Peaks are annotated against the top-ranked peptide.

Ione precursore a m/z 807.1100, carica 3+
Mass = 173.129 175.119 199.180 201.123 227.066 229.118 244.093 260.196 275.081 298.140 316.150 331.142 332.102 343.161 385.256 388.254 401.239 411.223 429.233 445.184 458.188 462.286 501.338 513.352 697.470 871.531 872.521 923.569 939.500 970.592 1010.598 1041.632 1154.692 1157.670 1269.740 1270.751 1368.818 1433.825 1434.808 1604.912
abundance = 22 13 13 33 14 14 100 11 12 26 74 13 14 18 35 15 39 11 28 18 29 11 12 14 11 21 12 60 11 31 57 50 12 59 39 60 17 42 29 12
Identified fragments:
  173.129 a2
  175.119 y1
  201.123 b2
  229.118 int. DI
  275.081 int. NC[Carbamidomethyl]
  298.140 b3-H2O
  316.150 b3
  331.142 int. C[Carbamidomethyl]GI
  332.102 int. NC[Carbamidomethyl]G
  385.256 y3
  401.239 a4
  411.223 b4-H2O
  429.233 b4
  445.184 int. INC[Carbamidomethyl]G
  462.286 y8(2+)
  513.352 y4
  697.470 y6
  923.569 y8
  939.500 y16(2+)
  1010.598 y9
  1157.670 y10
  1270.751 y11
  1433.825 y12
Best match: ISDIINC[Carbamidomethyl]GIYLFSPEALKPLR (confidence 0.99)
Modifications: carbamidomethylation on C7; Error: +4.2 ppm; Intensity explained: 61%; Taxon: Homo sapiens; Neutral mass: 2418.308 Da; Residues the ladder does not order: I1-S2, N6-I9, P14-E15, A16-L17, P19-L20

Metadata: The sample derives from Homo sapiens. The sample: strain: OVISE; material: cultured cells; genotype: ARID1A mutant with tet-inducible wild-type ARID1A; treatment: doxycycline (ARID1A induction); dose: 1 µg/ml; time: 96 h; medium: RPMI 1640 with 10% fetal calf serum. Fragmented using HCD.